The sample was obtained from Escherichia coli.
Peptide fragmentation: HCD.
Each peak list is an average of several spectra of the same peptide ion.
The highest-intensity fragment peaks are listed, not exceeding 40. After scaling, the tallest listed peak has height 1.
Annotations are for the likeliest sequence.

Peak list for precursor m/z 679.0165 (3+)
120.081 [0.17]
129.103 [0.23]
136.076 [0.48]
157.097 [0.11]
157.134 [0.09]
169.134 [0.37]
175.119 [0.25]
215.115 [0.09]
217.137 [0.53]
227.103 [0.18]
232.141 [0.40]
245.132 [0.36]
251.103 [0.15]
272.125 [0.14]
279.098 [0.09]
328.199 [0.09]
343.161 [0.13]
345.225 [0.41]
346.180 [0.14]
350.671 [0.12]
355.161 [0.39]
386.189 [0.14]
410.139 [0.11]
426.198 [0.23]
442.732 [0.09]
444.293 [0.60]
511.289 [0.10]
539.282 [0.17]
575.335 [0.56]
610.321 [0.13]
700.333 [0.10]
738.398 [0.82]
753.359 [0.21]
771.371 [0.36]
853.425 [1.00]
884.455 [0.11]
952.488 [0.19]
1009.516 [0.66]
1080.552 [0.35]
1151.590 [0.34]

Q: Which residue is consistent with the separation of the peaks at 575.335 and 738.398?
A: The separation is 163.063, consistent with tyrosine (Y) at residue mass 163.063.

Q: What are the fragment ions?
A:
  175.119 y(1)
  232.141 y(2)
  345.225 y(3)
  444.293 y(4)
  575.335 y(5)
  738.398 y(6)
  853.425 y(7)
  952.488 y(8)
  1009.516 y(9)
  1080.552 y(10)
  1151.590 y(11)
  245.132 b(2)
  346.180 b(3)
  700.333 b(6)
  771.371 b(7)
  884.455 b(8)
  215.115 y(2)-NH3
  328.199 y(3)-NH3
  753.359 b(7)-H2O
  217.137 a(2)
  129.103 int(GV-CO)
  157.097 int(GV)
  227.103 int(PE)
  251.103 int(DY-CO)
  272.125 int(GVD)
  279.098 int(DY)
  343.161 int(AGVD)
  355.161 int(PEQ)
  410.139 int(DYM)
  426.198 int(PEQA)
  539.282 int(PEQAL)
  610.321 int(PEQALA)
  136.076 Y immonium

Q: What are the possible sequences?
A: IMTPEQALAAGVDYMVIGR [99%]

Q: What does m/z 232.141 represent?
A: The peak at m/z 232.141 is y(2): the last 2 residues (GR), charge 1+.

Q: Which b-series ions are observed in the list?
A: b2, b3, b6, b7 and b8.